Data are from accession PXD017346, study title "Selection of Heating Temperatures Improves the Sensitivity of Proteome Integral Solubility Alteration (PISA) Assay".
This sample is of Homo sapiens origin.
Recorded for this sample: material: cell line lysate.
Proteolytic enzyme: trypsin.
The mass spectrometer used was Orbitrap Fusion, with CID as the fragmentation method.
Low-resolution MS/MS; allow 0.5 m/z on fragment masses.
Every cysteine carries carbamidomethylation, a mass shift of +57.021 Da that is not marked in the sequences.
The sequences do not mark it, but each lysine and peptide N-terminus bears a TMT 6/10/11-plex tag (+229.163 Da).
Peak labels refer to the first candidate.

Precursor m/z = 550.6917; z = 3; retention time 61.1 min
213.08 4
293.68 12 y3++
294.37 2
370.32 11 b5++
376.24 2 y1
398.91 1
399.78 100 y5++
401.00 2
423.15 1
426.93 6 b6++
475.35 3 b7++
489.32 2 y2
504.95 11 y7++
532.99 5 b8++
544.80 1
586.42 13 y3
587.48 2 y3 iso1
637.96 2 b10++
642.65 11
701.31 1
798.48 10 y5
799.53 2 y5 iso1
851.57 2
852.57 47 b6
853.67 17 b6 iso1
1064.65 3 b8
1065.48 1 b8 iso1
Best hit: VLSLPLPDPLK
Certainty: 99%
Modified residues: only the fixed ones
Chemical formula: C73[13C]8H138N14[15N]2O19
Error: -0.0 ppm
Bond coverage: 7 of 10
From protein: Protein-L-isoaspartate O-methyltransferase domain-containing protein 2 (PCMTD2, Q9NV79)
Location: 342-352